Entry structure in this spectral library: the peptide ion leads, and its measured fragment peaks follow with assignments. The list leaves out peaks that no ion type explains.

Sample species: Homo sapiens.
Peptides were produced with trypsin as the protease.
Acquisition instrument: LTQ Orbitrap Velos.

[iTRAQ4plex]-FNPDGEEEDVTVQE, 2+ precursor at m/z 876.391
102.055 / 6% imm. E
130.050 / 12% y1-H2O
145.108 / 8% intact tag
148.060 / 8% y1
173.129 / 26% int. VT-CO
183.113 / 6% int. VT-H2O
187.071 / 4% int. GE
201.123 / 12% int. VT
212.103 / 4% int. NP
213.087 / 11% int. PD
227.066 / 6% int. ED-H2O
228.134 / 11% int. VQ
245.077 / 5% int. ED
258.109 / 100% y2-H2O
259.093 / 59% y2-NH3
264.183 / 3% a1
270.109 / 3% int. PDG
276.119 / 16% y2
292.178 / 12% b1
378.225 / 4% a2
399.151 / 6% int. PDGE
406.221 / 32% b2
503.274 / 5% b3
528.193 / 4% int. PDGEE
618.301 / 29% b4
675.322 / 11% b5
776.370 / 4% a6
804.365 / 19% b6
933.407 / 6% b7
1177.478 / 5% b9
Posterior probability: 99%

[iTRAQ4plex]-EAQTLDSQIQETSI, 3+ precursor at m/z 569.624
101.071 / 10% imm. Q
132.102 / 72% y1
201.124 / 14% y2-H2O
203.067 / 11% int. DS
216.098 / 25% int. SQ
219.134 / 73% y2
229.119 / 10% int. LD
240.098 / 12% int. QE-H2O
242.150 / 30% int. QI
258.109 / 35% int. QE
274.153 / 21% b1
313.115 / 16% int. DSQ-H2O
331.125 / 15% int. DSQ
341.146 / 22% int. QET-H2O
345.190 / 21% b2
359.156 / 10% int. QET
371.192 / 14% int. IQE
444.210 / 9% int. LDSQ
473.249 / 86% b3
556.286 / 100% b4-H2O
574.297 / 98% b4
669.370 / 20% b5-H2O
687.382 / 35% b5
802.407 / 58% b6
889.442 / 10% b7
999.488 / 11% b8-H2O
1017.499 / 11% b8
Posterior probability: 99%

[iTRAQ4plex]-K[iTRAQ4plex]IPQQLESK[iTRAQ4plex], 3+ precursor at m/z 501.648
145.109 / 23% intact tag
209.158 / 17% b1^2
226.120 / 11% int. PQ
265.700 / 21% b2^2
274.189 / 11% y1-NH3
291.216 / 100% y1
354.179 / 10% int. PQQ
378.252 / 100% y2
417.309 / 15% b1
433.773 / 10% b5-NH3^2
442.286 / 66% b5^2
478.763 / 10% y7-NH3^2
489.283 / 28% y3-H2O
495.976 / 30% precursor-NH3^3
498.830 / 10% b6^2
507.292 / 42% y3
530.394 / 23% b2
620.377 / 42% y4
731.410 / 20% y5-NH3
748.435 / 14% y5
755.507 / 17% b4
Posterior probability: 99%

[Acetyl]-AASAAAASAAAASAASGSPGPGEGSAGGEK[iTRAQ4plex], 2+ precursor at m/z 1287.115
159.078 / 2% int. AS
185.093 / 6% b2
212.104 / 7% int. GPG
230.115 / 4% int. ASA
254.115 / 30% b3-H2O
272.126 / 8% b3
284.126 / 2% int. PGE
291.217 / 13% y1
301.153 / 6% int. ASAA
309.158 / 2% int. PGPG
325.153 / 53% b4-H2O
341.148 / 2% int. GPGE
343.164 / 41% b4
396.190 / 4% b5-H2O
414.201 / 100% b5
420.261 / 3% y2
467.230 / 2% b6-H2O
477.282 / 6% y3
485.239 / 83% b6
534.303 / 12% y4
556.276 / 35% b7
605.342 / 7% y5
625.298 / 16% b8-H2O
643.309 / 7% b8
692.375 / 3% y6
696.336 / 20% b9-H2O
714.348 / 3% b9
749.397 / 8% y7
785.384 / 7% b10
1186.590 / 3% y12
Posterior probability: 99%